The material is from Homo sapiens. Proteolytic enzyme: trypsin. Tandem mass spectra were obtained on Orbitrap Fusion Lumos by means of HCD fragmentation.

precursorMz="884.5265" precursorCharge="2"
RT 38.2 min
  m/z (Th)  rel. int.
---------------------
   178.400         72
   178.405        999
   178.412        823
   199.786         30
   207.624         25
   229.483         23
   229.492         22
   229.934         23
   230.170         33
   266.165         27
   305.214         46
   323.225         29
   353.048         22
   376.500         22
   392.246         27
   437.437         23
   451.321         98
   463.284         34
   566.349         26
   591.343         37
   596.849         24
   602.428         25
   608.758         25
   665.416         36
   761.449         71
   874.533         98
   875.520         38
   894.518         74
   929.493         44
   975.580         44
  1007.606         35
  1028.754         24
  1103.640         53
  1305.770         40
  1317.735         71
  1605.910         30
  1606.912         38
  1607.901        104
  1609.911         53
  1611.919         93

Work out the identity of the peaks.
whole tag 305.21 | b1 392.25 | y1 451.32 | b2 463.28 | y2 566.35 | b3 591.34 | y3 665.42 | b5 761.45 | b6 874.53 | precursor-18^2+ 875.52 | y5 894.52 | b7 975.58 | y6 1007.61 | b8 1103.64 | y9 1305.77 | b10 1317.74

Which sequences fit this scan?
(+304.21)-SAQGLITQVDK(+304.21) (confident)

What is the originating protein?
Centromere/kinetochore protein zw10 homolog (ZW10, O43264), residues 55 to 65.